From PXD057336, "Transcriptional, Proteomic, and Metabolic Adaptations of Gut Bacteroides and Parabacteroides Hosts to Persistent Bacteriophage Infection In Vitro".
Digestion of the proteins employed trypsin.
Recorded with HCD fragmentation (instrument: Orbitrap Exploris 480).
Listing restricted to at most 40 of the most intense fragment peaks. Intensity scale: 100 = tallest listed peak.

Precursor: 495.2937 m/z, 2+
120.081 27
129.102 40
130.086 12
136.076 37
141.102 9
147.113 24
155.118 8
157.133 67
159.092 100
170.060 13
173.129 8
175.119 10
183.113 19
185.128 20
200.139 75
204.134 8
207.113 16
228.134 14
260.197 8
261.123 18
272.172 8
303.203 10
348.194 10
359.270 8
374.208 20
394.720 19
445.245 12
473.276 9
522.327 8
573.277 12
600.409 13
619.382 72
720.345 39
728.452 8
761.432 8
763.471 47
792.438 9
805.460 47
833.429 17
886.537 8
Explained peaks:
147.11 y1 +K
522.33 y4 +YIV
619.38 y5 +P
805.46 y6 +W
185.13 b2 +AL
129.10 y1-18
130.09 y1-17
394.72 y6-17(2+)
157.13 a2
261.12 internal PY
374.21 internal PYI
473.28 internal PYIV
136.08 Y immonium
159.09 W immonium
Leading candidate: ALWPYIVK
Confidence in the match: confident, 99%
Close rivals: none in contention
Elemental formula: C51H76N10O10
Monoisotopic mass: 988.5746 Da
Error: -1.8 ppm
Bonds covered: 4 of 7